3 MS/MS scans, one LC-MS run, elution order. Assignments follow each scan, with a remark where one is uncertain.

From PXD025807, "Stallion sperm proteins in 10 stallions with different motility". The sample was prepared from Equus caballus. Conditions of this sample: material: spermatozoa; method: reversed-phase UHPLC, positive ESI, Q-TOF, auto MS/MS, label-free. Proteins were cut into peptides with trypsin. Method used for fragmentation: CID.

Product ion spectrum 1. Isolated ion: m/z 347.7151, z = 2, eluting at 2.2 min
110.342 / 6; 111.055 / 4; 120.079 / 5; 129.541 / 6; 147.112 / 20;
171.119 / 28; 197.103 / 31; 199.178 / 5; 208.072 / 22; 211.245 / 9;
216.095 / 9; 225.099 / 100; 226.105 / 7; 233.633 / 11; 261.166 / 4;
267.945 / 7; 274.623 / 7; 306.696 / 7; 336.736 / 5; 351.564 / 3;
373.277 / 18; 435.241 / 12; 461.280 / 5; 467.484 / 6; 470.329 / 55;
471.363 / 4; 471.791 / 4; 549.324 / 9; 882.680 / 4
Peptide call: unidentified
Observed mass: 693.416 Da

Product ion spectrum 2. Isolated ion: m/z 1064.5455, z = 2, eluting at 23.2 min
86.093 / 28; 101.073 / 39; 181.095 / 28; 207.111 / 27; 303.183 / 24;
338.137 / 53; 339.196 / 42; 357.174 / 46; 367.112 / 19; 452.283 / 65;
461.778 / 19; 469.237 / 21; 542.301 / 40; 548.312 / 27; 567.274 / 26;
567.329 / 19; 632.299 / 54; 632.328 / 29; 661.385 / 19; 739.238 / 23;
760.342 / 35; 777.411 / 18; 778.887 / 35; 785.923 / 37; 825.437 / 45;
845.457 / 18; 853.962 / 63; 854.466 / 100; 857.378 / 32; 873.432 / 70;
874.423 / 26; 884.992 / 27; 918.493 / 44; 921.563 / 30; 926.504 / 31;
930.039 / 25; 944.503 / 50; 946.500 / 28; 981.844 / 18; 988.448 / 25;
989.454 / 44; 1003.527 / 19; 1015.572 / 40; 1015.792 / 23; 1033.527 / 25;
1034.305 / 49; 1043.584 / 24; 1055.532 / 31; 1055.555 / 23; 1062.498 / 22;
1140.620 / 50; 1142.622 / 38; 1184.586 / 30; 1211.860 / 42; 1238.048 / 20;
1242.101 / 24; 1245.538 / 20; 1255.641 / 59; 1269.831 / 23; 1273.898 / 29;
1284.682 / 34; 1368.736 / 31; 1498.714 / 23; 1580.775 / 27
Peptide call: YEEPLQLDPVPADLSTNVK, confident
Error: +1.4 ppm
Share of listed intensity explained: 42%
Observed mass: 2127.076 Da
Identified fragments:
  357.174 internal-QLD
  452.283 internal-PLQL
  548.312 y5+
  632.299 b5+
  661.385 y6+
  760.342 b6+
  845.457 y16-NH3++
  853.962 y16++
  854.466 y16++ M+1
  873.432 b7+
  918.493 y17++
  926.504 y9-H2O+
  944.503 y9+
  988.448 b8+
  1043.584 y10+
  1055.532 precursor-H2O++
  1140.620 y11+
  1184.586 b10+
  1255.641 y12+
  1368.736 y13+
  1580.775 b14+

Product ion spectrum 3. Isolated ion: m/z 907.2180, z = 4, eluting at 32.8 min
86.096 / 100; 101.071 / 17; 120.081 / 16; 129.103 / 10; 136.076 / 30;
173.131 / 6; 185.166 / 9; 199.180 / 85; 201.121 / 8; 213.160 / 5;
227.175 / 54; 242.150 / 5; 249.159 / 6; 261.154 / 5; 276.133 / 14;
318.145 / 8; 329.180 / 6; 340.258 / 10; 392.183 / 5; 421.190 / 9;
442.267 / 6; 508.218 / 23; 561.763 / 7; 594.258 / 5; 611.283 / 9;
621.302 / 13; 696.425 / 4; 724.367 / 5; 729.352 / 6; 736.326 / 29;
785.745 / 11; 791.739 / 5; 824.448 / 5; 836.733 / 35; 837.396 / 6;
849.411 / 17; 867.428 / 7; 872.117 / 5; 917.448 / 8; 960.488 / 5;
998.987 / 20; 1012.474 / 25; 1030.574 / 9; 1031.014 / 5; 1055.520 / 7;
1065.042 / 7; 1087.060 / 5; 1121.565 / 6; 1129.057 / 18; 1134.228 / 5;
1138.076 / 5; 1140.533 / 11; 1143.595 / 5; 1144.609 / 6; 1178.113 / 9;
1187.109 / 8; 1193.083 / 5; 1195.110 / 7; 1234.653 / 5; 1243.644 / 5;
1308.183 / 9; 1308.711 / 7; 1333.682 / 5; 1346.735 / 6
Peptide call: LILSENFLSELHKDSFEGLLSLQYLDLSC(+57.02)NK, fairly confident
Error: +1.2 ppm
Share of listed intensity explained: 66%
From protein: LRRC37A/B like protein 1 C-terminal domain-containing protein (LOC100063851, A0A9L0T5T2)
Observed mass: 3624.843 Da
Identified fragments:
  86.096 immonium L/I
  101.071 immonium Q
  120.081 immonium F
  129.103 y1-H2O+
  136.076 immonium Y
  199.180 a2+
  201.121 internal-LS
  227.175 b2+
  242.150 internal-LQ
  261.154 y2+
  329.180 internal-SLQ
  340.258 b3+
  392.183 internal-YLD
  421.190 y3+
  442.267 internal-LSLQ
  508.218 y4+
  561.763 y9-H2O++
  621.302 y5+
  736.326 y6+
  791.739 b21+++
  849.411 y7+
  872.117 b23+++
  1012.474 y8+
  1087.060 b19++
  1140.533 y9+
  1143.595 b20++
  1178.113 b21-H2O++
  1187.109 b21++
  1234.653 b22-H2O++
  1243.644 b22++